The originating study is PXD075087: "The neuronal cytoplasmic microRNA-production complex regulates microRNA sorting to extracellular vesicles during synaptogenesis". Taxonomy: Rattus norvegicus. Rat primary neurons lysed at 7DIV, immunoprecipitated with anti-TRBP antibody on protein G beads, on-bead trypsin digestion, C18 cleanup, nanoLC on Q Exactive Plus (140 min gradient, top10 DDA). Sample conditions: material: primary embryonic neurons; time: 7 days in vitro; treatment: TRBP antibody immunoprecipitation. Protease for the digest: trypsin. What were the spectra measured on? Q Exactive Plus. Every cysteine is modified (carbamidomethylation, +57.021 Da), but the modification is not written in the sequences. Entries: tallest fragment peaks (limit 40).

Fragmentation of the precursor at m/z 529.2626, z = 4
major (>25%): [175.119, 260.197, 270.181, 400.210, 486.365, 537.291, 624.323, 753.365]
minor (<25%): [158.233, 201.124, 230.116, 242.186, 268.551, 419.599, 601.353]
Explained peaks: 175.12 [y1]; 537.29 [y5]; 624.32 [y6]; 753.37 [y7]; 400.21 [b3]
Top candidate: GWRLPEYMVTQESGPAHR
Confidence in the match: 0.90
Other candidates: none close
Elemental formula: C93H140N28O27S | Calculated monoisotopic mass: 2113.0163 Da | Mass error: +2.3 ppm | Species: Rattus norvegicus | Precursor neutral mass: 2113.021 Da